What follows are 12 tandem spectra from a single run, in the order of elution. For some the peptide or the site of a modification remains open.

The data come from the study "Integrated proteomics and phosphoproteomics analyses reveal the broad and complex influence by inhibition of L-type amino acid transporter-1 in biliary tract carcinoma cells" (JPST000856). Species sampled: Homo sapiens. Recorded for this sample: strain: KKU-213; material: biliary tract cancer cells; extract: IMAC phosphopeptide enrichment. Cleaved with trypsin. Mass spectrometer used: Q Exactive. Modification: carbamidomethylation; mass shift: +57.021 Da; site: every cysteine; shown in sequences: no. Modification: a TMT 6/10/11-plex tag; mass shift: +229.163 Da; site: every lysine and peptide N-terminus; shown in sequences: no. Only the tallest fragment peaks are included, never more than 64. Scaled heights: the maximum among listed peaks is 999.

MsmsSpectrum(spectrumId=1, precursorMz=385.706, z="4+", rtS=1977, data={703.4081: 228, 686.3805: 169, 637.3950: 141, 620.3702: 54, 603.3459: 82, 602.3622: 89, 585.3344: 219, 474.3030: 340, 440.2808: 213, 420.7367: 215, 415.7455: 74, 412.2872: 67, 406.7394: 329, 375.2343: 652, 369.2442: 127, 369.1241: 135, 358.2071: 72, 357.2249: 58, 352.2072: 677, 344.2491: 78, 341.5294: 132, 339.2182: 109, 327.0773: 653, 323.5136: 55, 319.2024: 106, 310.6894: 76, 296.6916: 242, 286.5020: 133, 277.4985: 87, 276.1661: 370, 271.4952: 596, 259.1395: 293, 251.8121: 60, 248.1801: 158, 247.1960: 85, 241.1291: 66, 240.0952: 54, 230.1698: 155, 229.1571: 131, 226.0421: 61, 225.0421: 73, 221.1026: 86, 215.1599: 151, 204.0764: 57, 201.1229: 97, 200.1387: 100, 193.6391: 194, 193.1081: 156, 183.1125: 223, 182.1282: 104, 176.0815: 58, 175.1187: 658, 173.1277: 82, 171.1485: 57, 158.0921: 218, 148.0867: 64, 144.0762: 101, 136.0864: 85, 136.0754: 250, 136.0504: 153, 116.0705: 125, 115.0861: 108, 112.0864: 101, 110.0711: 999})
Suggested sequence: RAYT(+79.97)HQVVTR (confident)
PTMs: phosphorylation on T4 | Formula: C61[13C]4H108N20[15N]O20P | Bonds covered: 8 of 9 | Source protein: Cyclin-dependent kinase 7 (CDK7, P50613)
Explained peaks: 110.0711 (imm. H), 112.0864 (imm. R-NH3), 136.0754 (imm. Y), 158.0921 (y1-NH3), 173.1277 (int VT-CO), 175.1187 (y1), 183.1125 (int VT-H2O), 193.6391 (b1^2), 201.1229 (int VT), 229.1571 (b2^2), 230.1698 (intact tag), 259.1395 (y2-NH3), 276.1661 (y2), 310.6894 (b3^2), 352.2072 (b4-H3PO4^2), 357.2249 (y3-H2O), 358.2071 (y3-NH3), 375.2343 (y3), 420.7367 (b5-H3PO4^2), 440.2808 (b2-NH3), 474.3030 (y4), 585.3344 (y5-NH3), 602.3622 (y5), 603.3459 (b3-NH3), 620.3702 (b3), 703.4081 (b4-H3PO4)

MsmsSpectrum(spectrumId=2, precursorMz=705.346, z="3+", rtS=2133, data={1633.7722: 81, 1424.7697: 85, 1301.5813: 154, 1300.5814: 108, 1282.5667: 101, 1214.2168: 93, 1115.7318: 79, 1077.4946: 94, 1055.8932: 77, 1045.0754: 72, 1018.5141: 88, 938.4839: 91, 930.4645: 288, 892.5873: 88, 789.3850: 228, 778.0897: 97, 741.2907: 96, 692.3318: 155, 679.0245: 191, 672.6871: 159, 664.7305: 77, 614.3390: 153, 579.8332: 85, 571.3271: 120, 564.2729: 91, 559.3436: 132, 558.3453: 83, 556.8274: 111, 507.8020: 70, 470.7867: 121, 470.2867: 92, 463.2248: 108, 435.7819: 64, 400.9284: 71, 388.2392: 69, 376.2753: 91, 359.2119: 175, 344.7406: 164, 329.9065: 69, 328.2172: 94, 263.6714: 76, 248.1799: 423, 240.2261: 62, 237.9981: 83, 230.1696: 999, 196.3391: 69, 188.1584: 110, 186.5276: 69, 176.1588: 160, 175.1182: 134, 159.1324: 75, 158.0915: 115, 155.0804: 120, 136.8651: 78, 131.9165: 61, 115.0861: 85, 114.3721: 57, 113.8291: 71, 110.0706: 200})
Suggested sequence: EKPGSGGSS(+79.97)PGATSGSGR (leaning); alternatively EKPGS(+79.97)GGSSPGATSGSGR (doubtful)
These differ only in where the modification sits.
Source protein: Serine/threonine-protein kinase 17A (STK17A, Q9UEE5)
Explained peaks for the first candidate: 158.0915 (y1-NH3), 175.1182 (y1), 230.1696 (intact tag), 359.2119 (b1), 463.2248 (y5), 470.2867 (b5-H2O^2), 507.8020 (b6^2), 564.2729 (y6), 579.8332 (b8^2), 614.3390 (b9-H3PO4^2), 672.6871 (parent-H3PO4^3), 692.3318 (y8), 789.3850 (y9), 1300.5814 (y16-H3PO4), 1301.5813 (y16-H3PO4+i)

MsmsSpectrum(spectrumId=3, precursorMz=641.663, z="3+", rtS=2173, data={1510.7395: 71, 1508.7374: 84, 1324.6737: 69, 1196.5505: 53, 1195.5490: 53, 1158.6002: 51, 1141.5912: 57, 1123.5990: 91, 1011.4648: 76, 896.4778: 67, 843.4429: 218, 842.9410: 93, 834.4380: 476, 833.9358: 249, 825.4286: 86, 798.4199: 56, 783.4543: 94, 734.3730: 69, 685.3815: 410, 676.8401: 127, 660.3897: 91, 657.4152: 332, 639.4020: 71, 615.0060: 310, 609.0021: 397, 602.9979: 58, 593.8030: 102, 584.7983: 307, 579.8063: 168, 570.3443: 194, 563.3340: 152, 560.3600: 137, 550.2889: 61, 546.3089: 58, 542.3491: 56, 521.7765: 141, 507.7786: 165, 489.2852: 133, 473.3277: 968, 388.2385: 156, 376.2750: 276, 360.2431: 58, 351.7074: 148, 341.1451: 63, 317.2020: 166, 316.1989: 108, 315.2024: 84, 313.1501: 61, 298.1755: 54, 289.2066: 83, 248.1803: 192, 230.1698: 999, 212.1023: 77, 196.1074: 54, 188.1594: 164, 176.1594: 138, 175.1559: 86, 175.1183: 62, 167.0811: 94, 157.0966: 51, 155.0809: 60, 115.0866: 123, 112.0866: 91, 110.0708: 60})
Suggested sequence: SATGRPGGEGS(+79.97)PSPK (confident)
PTMs: phosphorylation on S11 | Formula: C72[13C]8H134N21[15N]2O29P | Bonds covered: 11 of 14 | Source protein: Serine/threonine-protein kinase PAK 6 (PAK6, Q9NQU5)
Explained peaks: 112.0866 (imm. R-NH3), 155.0809 (int PG), 212.1023 (int PGG), 230.1698 (intact tag), 289.2066 (a1), 317.2020 (b1), 341.1451 (int PGGE), 351.7074 (b5^2), 360.2431 (a2), 376.2750 (y1), 388.2385 (b2), 473.3277 (y2), 489.2852 (b3), 521.7765 (b9^2), 542.3491 (y3-H2O), 546.3089 (b4), 550.2889 (b10^2), 560.3600 (y3), 584.7983 (b11-H3PO4^2), 609.0021 (parent-H3PO4^3), 639.4020 (y4-H2O), 657.4152 (y4), 676.8401 (b13-H3PO4^2), 685.3815 (b5-NH3), 783.4543 (y6-H3PO4), 896.4778 (b8-NH3), 1123.5990 (y10-H3PO4)

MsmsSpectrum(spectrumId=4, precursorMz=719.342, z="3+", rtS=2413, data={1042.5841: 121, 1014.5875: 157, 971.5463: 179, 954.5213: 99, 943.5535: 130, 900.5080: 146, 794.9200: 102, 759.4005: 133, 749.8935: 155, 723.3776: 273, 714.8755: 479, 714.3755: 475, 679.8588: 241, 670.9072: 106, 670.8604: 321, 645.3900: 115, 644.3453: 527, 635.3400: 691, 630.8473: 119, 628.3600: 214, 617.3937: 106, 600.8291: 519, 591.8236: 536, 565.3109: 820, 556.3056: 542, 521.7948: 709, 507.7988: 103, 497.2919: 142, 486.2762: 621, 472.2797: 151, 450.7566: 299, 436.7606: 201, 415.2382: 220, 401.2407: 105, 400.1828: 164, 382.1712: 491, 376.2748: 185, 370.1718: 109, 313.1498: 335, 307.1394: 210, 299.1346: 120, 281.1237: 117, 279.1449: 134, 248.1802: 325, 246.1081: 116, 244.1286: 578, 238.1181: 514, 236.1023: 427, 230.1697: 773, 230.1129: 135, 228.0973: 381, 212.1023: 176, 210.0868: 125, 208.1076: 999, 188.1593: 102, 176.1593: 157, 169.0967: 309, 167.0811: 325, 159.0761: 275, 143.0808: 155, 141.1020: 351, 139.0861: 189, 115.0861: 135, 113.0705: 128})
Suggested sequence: RSTAPSAAASASASAAASS(+79.97)PAG (tentative); alternatively RSTAPSAAAS(+79.97)ASASAAASSPAG (doubtful); alternatively RSTAPSAAASAS(+79.97)ASAAASSPAG (doubtful); alternatively RSTAPSAAASASAS(+79.97)AAASSPAG (doubtful)
These differ only in where the modification sits.
Source protein: Transcription intermediary factor 1-beta (TRIM28, Q13263)
Explained peaks for the first candidate: 115.0861 (int AA-CO), 141.1020 (int AP-CO), 143.0808 (int AA), 159.0761 (int SA), 169.0967 (int AP), 212.1023 (int SAA-H2O), 228.0973 (int SAS-H2O), 230.1129 (int SAA), 230.1697 (intact tag), 244.1286 (y3), 246.1081 (int SAS), 313.1498 (y4-H3PO4), 400.1828 (y5-H3PO4), 415.2382 (b6^2), 450.7566 (b7^2), 486.2762 (b8^2), 521.7948 (b9^2), 556.3056 (b10-H2O^2), 565.3109 (b10^2), 591.8236 (b11-H2O^2), 600.8291 (b11^2), 617.3937 (a4), 628.3600 (b4-NH3), 635.3400 (b12-H2O^2), 644.3453 (b12^2), 645.3900 (b4), 670.8604 (b13-H2O^2), 679.8588 (b13^2), 714.3755 (b14-H2O^2), 714.8755 (b14-H2O^2+i), 723.3776 (b14^2), 749.8935 (b15-H2O^2), 900.5080 (b7), 943.5535 (a8), 954.5213 (b8-NH3), 971.5463 (b8), 1014.5875 (a9), 1042.5841 (b9)

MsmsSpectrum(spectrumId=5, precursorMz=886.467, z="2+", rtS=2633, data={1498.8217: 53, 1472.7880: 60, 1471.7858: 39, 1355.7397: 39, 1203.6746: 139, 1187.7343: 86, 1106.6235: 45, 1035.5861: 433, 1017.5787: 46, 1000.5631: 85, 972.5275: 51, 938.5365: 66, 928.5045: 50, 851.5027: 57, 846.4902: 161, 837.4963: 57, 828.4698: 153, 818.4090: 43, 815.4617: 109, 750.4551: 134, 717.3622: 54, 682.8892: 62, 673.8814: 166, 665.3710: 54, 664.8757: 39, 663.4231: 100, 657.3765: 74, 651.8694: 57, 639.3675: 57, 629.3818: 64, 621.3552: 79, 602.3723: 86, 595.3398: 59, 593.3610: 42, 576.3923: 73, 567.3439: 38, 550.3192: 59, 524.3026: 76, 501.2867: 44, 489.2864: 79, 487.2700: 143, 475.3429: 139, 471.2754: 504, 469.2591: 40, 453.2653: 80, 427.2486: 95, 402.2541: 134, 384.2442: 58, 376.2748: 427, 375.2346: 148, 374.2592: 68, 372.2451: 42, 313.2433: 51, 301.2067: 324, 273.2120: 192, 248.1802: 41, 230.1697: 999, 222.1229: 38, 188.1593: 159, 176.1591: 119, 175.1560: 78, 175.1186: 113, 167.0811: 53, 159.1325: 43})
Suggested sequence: ATS(+79.97)PAPSTSSTVK (confident)
PTMs: phosphorylation on S3 | Formula: C67[13C]8H129N16[15N]2O28P | Bonds covered: 12 of 12 | Source protein: Gamma-interferon-inducible protein 16 (IFI16, Q16666)
Explained peaks: 230.1697 (intact tag), 273.2120 (a1), 301.2067 (b1), 374.2592 (a2), 376.2748 (y1), 384.2442 (b2-H2O), 402.2541 (b2), 471.2754 (b3-H3PO4), 475.3429 (y2), 576.3923 (y3), 639.3675 (b5-H3PO4), 663.4231 (y4), 750.4551 (y5), 851.5027 (y6), 938.5365 (y7), 1017.5787 (y8-H2O), 1035.5861 (y8), 1106.6235 (y9), 1203.6746 (y10)

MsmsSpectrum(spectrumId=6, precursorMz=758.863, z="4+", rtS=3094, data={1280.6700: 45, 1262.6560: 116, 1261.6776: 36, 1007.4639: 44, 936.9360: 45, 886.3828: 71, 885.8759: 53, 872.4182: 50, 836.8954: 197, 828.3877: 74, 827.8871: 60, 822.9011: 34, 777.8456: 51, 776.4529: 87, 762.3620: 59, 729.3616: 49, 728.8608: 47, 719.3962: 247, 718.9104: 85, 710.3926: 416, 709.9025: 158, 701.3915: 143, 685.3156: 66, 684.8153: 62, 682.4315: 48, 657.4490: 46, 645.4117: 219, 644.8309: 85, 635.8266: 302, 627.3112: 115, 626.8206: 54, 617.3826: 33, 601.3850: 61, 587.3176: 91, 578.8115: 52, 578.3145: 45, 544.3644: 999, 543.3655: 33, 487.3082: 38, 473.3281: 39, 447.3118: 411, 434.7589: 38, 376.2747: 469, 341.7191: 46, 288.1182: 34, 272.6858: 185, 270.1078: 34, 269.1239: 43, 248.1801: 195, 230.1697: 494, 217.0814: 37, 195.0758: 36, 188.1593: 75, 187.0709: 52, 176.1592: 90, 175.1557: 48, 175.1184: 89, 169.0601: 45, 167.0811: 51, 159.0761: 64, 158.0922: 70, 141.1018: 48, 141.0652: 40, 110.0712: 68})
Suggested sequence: RRAS(+79.97)WASEN(+0.98)GETDAEGTQMTPAK (fairly confident)
PTMs: phosphorylation on S4 and deamidation on N9 | Formula: C117[13C]8H201N34[15N]2O47PS | Bonds covered: 8 of 22 | Source protein: General transcription factor 3C polypeptide 1 (GTF3C1, Q12789)
Explained peaks: 141.0652 (int AS-H2O), 159.0761 (int AS), 169.0601 (int GE-H2O), 187.0709 (int GE), 217.0814 (int SE), 230.1697 (intact tag), 270.1078 (int ASE-H2O), 272.6858 (y3^2), 288.1182 (int ASE), 341.7191 (b4-H3PO4^2), 376.2747 (y1), 434.7589 (b5-H3PO4^2), 447.3118 (y2), 544.3644 (y3), 578.3145 (b8-H3PO4^2), 578.8115 (b8-H3PO4^2+i), 635.8266 (b9-H3PO4^2), 645.4117 (y4), 682.4315 (b4-H3PO4), 684.8153 (b9^2), 685.3156 (b9^2+i), 728.8608 (b11-H3PO4^2), 729.3616 (b11-H3PO4^2+i), 776.4529 (y5), 777.8456 (b11^2), 836.8954 (b13-H3PO4^2), 872.4182 (b14-H3PO4^2), 885.8759 (b13^2), 886.3828 (b22^3), 936.9360 (b15-H3PO4^2), 1262.6560 (y10)

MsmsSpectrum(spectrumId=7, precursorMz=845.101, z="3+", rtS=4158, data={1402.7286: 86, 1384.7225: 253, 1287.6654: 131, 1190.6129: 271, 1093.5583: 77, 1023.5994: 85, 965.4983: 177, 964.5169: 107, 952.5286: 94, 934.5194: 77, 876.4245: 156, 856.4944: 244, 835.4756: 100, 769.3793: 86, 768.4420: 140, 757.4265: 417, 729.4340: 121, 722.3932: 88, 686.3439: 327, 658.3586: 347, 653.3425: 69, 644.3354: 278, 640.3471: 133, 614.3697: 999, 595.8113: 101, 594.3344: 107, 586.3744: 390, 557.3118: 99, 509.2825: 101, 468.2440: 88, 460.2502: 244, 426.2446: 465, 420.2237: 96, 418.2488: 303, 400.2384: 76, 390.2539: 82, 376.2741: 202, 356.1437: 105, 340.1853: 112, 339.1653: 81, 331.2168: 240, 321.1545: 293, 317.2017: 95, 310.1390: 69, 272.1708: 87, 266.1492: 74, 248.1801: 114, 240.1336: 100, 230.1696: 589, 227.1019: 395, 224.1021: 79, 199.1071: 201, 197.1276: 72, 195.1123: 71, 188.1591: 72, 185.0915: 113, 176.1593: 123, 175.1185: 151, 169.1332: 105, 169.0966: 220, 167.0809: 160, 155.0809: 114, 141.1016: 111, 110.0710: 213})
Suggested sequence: STPVPGPSVPPPEELQVS(+79.97)PGPR (confident)
PTMs: phosphorylation on S18 | Formula: C107[13C]4H179N27[15N]O37P | Bonds covered: 8 of 21 | Source protein: Host cell factor 1 (HCFC1, P51610)
Explained peaks: 175.1185 (y1), 230.1696 (intact tag), 272.1708 (y2), 317.2017 (b1), 339.1653 (int PGPS), 356.1437 (int PEE), 390.2539 (a2), 400.2384 (b2-H2O), 418.2488 (b2), 426.2446 (y4), 586.3744 (a4), 594.3344 (y6-H3PO4), 595.8113 (y11-H3PO4^2), 614.3697 (b4), 644.3354 (y12-H3PO4^2), 722.3932 (y7-H3PO4), 768.4420 (b6), 835.4756 (y8-H3PO4), 934.5194 (b8-H2O), 952.5286 (b8), 964.5169 (y9-H3PO4), 1093.5583 (y10-H3PO4), 1190.6129 (y11-H3PO4), 1287.6654 (y12-H3PO4), 1384.7225 (y13-H3PO4)

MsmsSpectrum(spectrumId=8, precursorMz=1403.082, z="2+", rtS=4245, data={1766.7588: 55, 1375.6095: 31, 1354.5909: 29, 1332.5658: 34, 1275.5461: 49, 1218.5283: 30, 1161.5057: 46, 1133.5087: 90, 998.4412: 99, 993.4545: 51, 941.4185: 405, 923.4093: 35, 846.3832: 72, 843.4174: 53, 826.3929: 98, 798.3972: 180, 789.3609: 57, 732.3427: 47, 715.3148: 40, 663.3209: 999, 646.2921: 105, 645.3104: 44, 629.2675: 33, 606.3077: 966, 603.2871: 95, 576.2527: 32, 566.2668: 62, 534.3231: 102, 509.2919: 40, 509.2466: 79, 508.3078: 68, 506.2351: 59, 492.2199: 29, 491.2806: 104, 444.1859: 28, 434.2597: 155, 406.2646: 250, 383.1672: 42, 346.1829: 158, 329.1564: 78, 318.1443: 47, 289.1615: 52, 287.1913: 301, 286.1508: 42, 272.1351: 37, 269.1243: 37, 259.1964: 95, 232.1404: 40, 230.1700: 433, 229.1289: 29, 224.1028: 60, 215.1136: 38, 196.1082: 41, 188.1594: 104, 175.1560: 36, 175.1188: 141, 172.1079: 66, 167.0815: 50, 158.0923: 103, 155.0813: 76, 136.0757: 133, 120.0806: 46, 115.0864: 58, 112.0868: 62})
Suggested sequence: GFGDGYNGYGGGPGGGNFGGS(+79.97)PGYGGGR via the M+1 peak (confident)
PTMs: phosphorylation on S21 | Formula: C116[13C]4H164N34[15N]O42P | Bonds covered: 11 of 27 | Source protein: Heterogeneous nuclear ribonucleoproteins A2/B1 (HNRNPA2B1, P22626)
Explained peaks: 112.0868 (imm. R-NH3), 120.0806 (imm. F), 136.0757 (imm. Y), 155.0813 (int GP), 158.0923 (y1-NH3), 175.1188 (y1), 215.1136 (y2-NH3), 230.1700 (intact tag), 232.1404 (y2), 259.1964 (a1), 269.1243 (int GGGP), 272.1351 (y3-NH3), 287.1913 (b1), 289.1615 (y3), 318.1443 (int PGY), 329.1564 (y4-NH3), 346.1829 (y4), 383.1672 (int PGGGN), 406.2646 (a2), 434.2597 (b2), 491.2806 (b3), 492.2199 (y5-NH3), 509.2466 (y5), 566.2668 (y6), 606.3077 (b4), 646.2921 (y7-NH3), 732.3427 (y8-H3PO4), 789.3609 (y9-H3PO4), 798.3972 (a6), 826.3929 (b6), 846.3832 (y10-H3PO4), 923.4093 (b7-NH3), 993.4545 (y11-H3PO4), 1375.6095 (y16-H3PO4), 1766.7588 (y21-H3PO4)

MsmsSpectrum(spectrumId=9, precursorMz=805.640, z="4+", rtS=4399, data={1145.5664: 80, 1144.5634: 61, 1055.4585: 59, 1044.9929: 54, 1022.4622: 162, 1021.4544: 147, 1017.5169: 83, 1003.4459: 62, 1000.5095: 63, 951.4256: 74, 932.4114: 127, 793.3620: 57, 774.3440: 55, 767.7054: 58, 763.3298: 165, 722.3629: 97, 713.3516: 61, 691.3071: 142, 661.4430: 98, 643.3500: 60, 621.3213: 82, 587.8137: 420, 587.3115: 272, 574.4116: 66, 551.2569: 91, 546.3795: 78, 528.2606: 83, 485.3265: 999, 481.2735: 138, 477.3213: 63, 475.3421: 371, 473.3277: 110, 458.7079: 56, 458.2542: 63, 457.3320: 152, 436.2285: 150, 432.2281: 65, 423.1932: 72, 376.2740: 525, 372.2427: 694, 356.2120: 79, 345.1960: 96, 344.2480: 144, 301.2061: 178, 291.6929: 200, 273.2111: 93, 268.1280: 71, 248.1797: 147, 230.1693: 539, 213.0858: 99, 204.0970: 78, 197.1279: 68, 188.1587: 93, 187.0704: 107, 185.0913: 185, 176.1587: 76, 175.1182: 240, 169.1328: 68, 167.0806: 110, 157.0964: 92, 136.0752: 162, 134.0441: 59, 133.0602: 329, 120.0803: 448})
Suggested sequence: DSGSDTASAIIPSTTPSVDS(+79.97)DDESVVK via the M+1 peak (doubtful); alternatively DSGSDTASAIIPSTTPS(+79.97)VDSDDESVVK via the M+1 peak (doubtful); alternatively DSGSDT(+79.97)ASAIIPSTTPSVDSDDESVVK via the M+1 peak (doubtful); alternatively DSGSDTASAIIPSTT(+79.97)PSVDSDDESVVK via the M+1 peak (doubtful)
These differ only in where the modification sits.
Explained peaks for the first candidate: 230.1693 (intact tag), 345.1960 (b1), 376.2740 (y1), 432.2281 (b2), 457.3320 (y2-H2O), 475.3421 (y2), 574.4116 (y3), 661.4430 (y4), 691.3071 (b5), 774.3440 (b6-H2O), 793.3620 (y12^2), 932.4114 (b8-H2O), 1003.4459 (b9-H2O), 1021.4544 (b9), 1022.4622 (b9+i)

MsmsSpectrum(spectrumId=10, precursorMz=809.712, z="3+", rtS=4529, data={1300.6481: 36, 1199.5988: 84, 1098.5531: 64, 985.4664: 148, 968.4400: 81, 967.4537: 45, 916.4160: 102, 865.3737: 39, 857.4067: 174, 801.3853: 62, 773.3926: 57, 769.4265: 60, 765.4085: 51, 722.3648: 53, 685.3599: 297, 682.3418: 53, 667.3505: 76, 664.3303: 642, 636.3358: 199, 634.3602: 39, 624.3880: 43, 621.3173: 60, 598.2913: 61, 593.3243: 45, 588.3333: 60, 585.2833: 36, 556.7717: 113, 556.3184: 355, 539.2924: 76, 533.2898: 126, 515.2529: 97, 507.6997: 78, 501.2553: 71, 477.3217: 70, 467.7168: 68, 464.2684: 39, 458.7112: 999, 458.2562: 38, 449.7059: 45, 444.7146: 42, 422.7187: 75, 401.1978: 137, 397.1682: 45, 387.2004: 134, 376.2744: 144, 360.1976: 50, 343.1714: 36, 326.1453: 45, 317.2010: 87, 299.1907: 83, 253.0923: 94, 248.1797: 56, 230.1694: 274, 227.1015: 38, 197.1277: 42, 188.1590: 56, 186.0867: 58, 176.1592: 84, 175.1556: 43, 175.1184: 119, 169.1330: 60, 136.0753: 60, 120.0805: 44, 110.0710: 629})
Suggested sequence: SFS(+79.97)MHDLTTIQGDEPVGQR (fairly confident); alternatively S(+79.97)FSMHDLTTIQGDEPVGQR (doubtful)
These differ only in where the modification sits.
PTMs: phosphorylation on S3 | Formula: C97[13C]4H161N27[15N]O37PS | Bonds covered: 12 of 18 | Source protein: Receptor expression-enhancing protein 3 (REEP3, Q6NUK4)
Explained peaks for the first candidate: 110.0710 (imm. H), 120.0805 (imm. F), 169.1330 (int PV-CO), 175.1184 (y1), 186.0867 (int QG), 197.1277 (int PV), 227.1015 (int EP), 230.1694 (intact tag), 253.0923 (int HD), 317.2010 (b1), 343.1714 (y3-NH3), 360.1976 (y3), 401.1978 (b5-H3PO4^2), 458.7112 (b6-H3PO4^2), 464.2684 (b2), 507.6997 (b6^2), 515.2529 (b7-H3PO4^2), 533.2898 (b3-H3PO4), 539.2924 (y5-NH3), 556.3184 (y5), 664.3303 (b4-H3PO4), 667.3505 (y6-H2O), 685.3599 (y6), 801.3853 (b5-H3PO4), 857.4067 (y8), 916.4160 (b6-H3PO4), 967.4537 (y9-H2O), 968.4400 (y9-NH3), 985.4664 (y9), 1098.5531 (y10), 1199.5988 (y11), 1300.6481 (y12)

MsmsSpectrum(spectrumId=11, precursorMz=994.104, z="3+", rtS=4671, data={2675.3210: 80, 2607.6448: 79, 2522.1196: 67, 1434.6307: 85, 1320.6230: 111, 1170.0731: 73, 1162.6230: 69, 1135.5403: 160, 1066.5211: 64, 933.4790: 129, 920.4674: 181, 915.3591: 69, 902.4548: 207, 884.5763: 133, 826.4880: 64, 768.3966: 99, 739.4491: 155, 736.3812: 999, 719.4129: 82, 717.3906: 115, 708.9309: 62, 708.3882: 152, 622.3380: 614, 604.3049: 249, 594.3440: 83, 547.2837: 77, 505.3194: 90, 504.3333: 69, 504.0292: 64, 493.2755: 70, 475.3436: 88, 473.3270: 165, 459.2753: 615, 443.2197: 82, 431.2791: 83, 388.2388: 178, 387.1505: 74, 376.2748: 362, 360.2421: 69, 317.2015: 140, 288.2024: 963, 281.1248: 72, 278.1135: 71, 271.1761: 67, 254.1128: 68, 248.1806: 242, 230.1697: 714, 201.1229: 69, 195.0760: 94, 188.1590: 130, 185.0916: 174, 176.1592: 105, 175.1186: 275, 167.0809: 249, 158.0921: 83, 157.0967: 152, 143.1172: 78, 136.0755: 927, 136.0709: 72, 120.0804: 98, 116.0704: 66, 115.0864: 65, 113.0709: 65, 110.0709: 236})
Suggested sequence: SAAYNPSYYSDNPSSDS(+79.97)FLGSGDLR via the M+1 peak (tentative); alternatively SAAYNPSYYSDNPSS(+79.97)DSFLGSGDLR via the M+1 peak (doubtful); alternatively SAAYNPSYYS(+79.97)DNPSSDSFLGSGDLR via the M+1 peak (doubtful); alternatively SAAYNPSYY(+79.97)SDNPSSDSFLGSGDLR via the M+1 peak (doubtful)
These differ only in where the modification sits.
Source protein: Sentrin-specific protease 1 (SENP1, Q9P0U3)
Explained peaks for the first candidate: 120.0804 (imm. F), 136.0755 (imm. Y), 157.0967 (int PS-CO), 158.0921 (y1-NH3), 167.0809 (int PS-H2O), 175.1186 (y1), 185.0916 (int PS), 230.1697 (intact tag), 271.1761 (y2-NH3), 278.1135 (int YN), 288.2024 (y2), 317.2015 (b1), 360.2421 (a2), 387.1505 (int PSSD), 388.2388 (b2), 431.2791 (a3), 443.2197 (y4-NH3), 459.2753 (b3), 547.2837 (y5), 594.3440 (a4), 604.3049 (y6), 622.3380 (b4), 708.3882 (a5), 717.3906 (y7), 736.3812 (b5), 902.4548 (b7-H2O), 920.4674 (b7), 933.4790 (y9-H3PO4), 1135.5403 (y11-H3PO4)

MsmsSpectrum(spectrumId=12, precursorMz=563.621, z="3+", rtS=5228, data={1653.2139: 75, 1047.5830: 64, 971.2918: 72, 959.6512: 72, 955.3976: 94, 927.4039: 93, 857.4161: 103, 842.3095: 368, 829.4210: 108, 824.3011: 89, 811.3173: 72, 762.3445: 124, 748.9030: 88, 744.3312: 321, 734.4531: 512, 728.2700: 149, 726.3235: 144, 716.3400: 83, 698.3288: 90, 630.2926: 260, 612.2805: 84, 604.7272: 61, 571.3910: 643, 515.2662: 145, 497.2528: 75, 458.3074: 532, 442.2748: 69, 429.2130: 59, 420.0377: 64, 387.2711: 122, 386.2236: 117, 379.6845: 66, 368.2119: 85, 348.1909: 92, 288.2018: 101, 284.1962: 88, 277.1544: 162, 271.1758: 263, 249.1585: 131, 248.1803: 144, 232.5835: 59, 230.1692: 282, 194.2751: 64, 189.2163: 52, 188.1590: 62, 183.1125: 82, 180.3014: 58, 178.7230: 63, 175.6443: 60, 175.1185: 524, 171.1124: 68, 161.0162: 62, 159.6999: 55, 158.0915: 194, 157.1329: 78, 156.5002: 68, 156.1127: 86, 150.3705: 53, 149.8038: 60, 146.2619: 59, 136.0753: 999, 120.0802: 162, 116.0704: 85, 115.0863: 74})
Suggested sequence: SS(+79.97)EDNLYLAVLR (leaning); alternatively S(+79.97)SEDNLYLAVLR (doubtful)
These differ only in where the modification sits.
Source protein: Isoform 4 of Plectin (PLEC, Q15149-4)
Explained peaks for the first candidate: 136.0753 (imm. Y), 158.0915 (y1-NH3), 171.1124 (int AV), 175.1185 (y1), 230.1692 (intact tag), 249.1585 (int LY-CO), 271.1758 (y2-NH3), 277.1544 (int LY), 284.1962 (int LAV), 288.2018 (y2), 348.1909 (int YLA), 386.2236 (b2-H3PO4), 387.2711 (y3), 458.3074 (y4), 515.2662 (b3-H3PO4), 571.3910 (y5), 630.2926 (b4-H3PO4), 728.2700 (b4), 734.4531 (y6), 744.3312 (b5-H3PO4), 824.3011 (b5-H2O), 842.3095 (b5), 857.4161 (b6-H3PO4), 927.4039 (a6), 955.3976 (b6)